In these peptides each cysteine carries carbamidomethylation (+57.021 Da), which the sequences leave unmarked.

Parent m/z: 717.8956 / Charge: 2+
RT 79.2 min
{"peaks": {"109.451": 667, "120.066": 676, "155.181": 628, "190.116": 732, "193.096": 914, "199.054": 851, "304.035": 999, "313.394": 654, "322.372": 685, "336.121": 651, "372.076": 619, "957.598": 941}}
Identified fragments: 957.598 (y9); 336.121 (b3); 193.096 (a2)
Interpretation: GYDAALAVITALEK
ID confidence: toss-up
Alternatives: none

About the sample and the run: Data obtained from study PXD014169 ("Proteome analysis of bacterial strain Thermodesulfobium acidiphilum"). Sample: Thermodesulfobium acidiphilum. Sample conditions: run type: fraction series; strain: 3127-1; material: cells; extract: tryptic peptides, SCX fractionated. Digestion enzyme: trypsin. How were the spectra acquired? On Q Exactive, using HCD.